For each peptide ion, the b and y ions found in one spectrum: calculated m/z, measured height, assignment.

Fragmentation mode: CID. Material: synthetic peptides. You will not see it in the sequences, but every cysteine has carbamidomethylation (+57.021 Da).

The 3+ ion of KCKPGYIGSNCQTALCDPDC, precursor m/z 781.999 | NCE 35
286.155 1 b5++
289.133 1 b2
294.075 3 y2
367.686 1 b6++
391.128 22 y3
417.228 1 b3
424.228 2 b7++
452.739 1 b8++
496.255 1 b9++
506.155 13 y4
514.281 1 b4
553.277 2 b10++
571.302 1 b5
633.292 2 b11++
666.186 11 y5
697.321 8 b12++
734.365 1 b6
747.845 14 b13++
779.270 1 y6
839.906 39 b15++
847.449 1 b7
850.307 5 y7
904.471 1 b8
919.921 45 b16++
951.355 3 y8
977.434 100 b17++
991.503 1 b9
1025.961 7 b18++
1028.432 1 y18++
1079.413 1 y9
1083.474 62 b19++
1105.546 1 b10
1108.447 1 y19++
1239.444 1 y10
1265.577 1 b11
1353.487 1 y11
1440.519 1 y12
1494.683 1 b13
1497.540 1 y13
1565.720 1 b14
1610.624 1 y14

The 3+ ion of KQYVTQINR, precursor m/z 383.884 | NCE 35
129.084 10 b2++
145.085 1 y2++
175.119 7 y1
201.627 18 y3++
210.616 2 b3++
260.150 9 b4++
265.656 25 y4++
289.162 36 y2
310.674 62 b5++
316.180 40 y5++
365.714 100 y6++
374.703 36 b6++
402.246 100 y3
420.224 6 b3
431.245 20 b7++
447.246 6 y7++
488.267 3 b8++
519.293 49 b4
530.305 49 y4
620.340 20 b5
631.352 9 y5
730.421 1 y6
748.399 12 b6

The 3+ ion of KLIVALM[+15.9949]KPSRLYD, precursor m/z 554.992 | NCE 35
242.186 1 b2
263.192 1 b5++
297.108 1 y2
319.734 1 b6++
327.166 1 y5++
355.270 2 b3
375.693 5 y6++
393.251 1 b7++
410.192 1 y3
439.740 2 y7++
454.339 2 b4
457.299 1 b8++
505.825 1 b9++
513.258 2 y8++
525.376 2 b5
549.341 1 b10++
566.293 1 y4
569.800 2 y9++
605.318 5 y10++
627.392 1 b11++
638.460 4 b6
653.325 2 y5
654.853 14 y11++
683.934 1 b12++
711.395 69 y12++
750.378 29 y6
765.465 1 b13++
767.937 100 y13++
785.495 5 b7
878.473 3 y7
913.590 1 b8
1010.643 1 b9
1025.508 1 y8
1138.593 1 y9
1209.630 1 y10
1308.698 1 y11

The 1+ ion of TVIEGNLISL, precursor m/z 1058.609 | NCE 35
314.207 1 b3
332.218 1 y3
443.250 2 b4
445.302 1 y4
500.271 1 b5
559.345 1 y5
614.314 9 b6
616.366 4 y6
727.398 64 b7
745.409 17 y7
840.483 100 b8
858.493 23 y8
927.515 35 b9
957.562 1 y9